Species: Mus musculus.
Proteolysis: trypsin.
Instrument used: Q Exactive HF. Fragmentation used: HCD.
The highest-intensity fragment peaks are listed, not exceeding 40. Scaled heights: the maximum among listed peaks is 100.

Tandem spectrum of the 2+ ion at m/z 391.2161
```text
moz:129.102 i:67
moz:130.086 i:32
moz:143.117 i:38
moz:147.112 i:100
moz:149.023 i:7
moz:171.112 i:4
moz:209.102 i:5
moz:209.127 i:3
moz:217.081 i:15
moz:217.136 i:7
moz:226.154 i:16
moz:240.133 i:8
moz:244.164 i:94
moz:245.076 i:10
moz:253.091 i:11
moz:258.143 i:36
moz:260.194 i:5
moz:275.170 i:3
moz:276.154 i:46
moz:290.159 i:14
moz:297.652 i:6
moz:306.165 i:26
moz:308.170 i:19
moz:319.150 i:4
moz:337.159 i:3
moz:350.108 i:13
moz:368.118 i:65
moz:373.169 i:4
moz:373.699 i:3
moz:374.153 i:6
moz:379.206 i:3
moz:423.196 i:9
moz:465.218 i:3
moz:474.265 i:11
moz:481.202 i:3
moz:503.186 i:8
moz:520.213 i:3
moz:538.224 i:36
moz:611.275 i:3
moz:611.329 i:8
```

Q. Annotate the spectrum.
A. y1 +K = 147.112, y2 +Q = 275.170, y4 +AQ = 474.265, y5 +H = 611.329, y5(2+) = 306.165, b2 +GI = 171.112, b3 +H = 308.170, b4 +A = 379.206, y1-H2O = 129.102, y1-NH3 = 130.086, y2-NH3 = 258.143, y5-NH3(2+) = 297.652, b3-H2O = 290.159, a2 = 143.117, internal-HAQ = 337.159, internal-HAQQ = 465.218

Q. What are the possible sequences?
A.
#1 GIHAQQK (probable, 95%)

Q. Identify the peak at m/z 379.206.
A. mz=379.206; ion=b4; description=the first 4 residues (GIHA), charge 1+